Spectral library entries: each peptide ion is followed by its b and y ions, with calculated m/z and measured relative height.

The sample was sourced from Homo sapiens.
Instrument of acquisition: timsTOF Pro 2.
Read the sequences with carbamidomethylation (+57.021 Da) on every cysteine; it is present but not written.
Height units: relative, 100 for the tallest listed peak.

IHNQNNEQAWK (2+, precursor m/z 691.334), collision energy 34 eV
365.193;100 (b3)
333.192;78 (y2)
775.373;69 (y6)
1049.476;63 (b9)
1235.555;59 (b10)
607.295;58 (b5)
532.288;48 (y4)
850.380;43 (b7)
661.330;43 (y5)
1017.475;32 (y8)
1131.518;31 (y9)
978.439;29 (b8)

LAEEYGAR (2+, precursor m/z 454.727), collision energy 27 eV
466.241;100 (y4)
314.171;56 (b3)
595.283;51 (y5)
795.363;43 (y7)
724.326;16 (y6)

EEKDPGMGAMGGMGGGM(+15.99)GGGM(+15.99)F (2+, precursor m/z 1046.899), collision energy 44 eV
1178.410;100 (y13)
1046.428;71 (b10)
656.289;44 (b6)
688.243;44 (y7)
787.329;42 (b7)
502.214;41 (b4)
915.388;38 (b9)
933.326;35 (y10)
1047.369;34 (y12)
1591.583;25 (y18)

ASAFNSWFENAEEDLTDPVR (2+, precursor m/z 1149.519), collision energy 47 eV
911.405;100 (b8)
578.257;91 (b6)
1073.511;62 (y9)
1154.490;56 (b10)
1144.548;51 (y10)
587.315;32 (y5)